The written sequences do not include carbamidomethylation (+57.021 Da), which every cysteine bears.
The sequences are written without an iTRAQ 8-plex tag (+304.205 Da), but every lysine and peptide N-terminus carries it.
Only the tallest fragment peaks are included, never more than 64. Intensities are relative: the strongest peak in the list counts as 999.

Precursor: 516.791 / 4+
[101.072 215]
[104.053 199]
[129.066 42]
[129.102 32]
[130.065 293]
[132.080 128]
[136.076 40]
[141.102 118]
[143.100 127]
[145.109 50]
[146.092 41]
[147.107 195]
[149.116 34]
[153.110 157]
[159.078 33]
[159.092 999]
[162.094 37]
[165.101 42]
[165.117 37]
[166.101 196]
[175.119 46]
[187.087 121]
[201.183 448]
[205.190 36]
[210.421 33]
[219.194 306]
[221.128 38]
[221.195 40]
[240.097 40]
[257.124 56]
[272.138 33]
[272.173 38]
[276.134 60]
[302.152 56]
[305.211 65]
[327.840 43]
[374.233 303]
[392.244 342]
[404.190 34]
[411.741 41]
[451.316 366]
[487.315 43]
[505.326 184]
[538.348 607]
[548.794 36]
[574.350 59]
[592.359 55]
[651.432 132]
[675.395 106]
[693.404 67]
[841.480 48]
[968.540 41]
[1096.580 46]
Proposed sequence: SLSTFQQMWISK
Certainty: secure
Modified residues: only the fixed ones
Chemical formula: C80[13C]14H150N22[15N]2O25S
Protein match: Actin, cytoplasmic 1 (actb, P83751)
Location: 348-359
Taxon: Ctenopharyngodon idella
Observed mass: 2063.135 Da
Fragment assignments: 101.07 imm. Q; 104.05 imm. M; 159.09 imm. W; 257.12 int. QQ; 276.13 int. FQ; 305.21 intact tag; 392.24 b1; 404.19 int. FQQ; 451.32 y1; 487.32 b2-18; 505.33 b2; 538.35 y2; 574.35 b3-18; 592.36 b3; 651.43 y3; 675.40 b4-18; 693.40 b4; 968.54 b6; 1096.58 b7

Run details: The protease here was trypsin. MS/MS acquired on Q Exactive.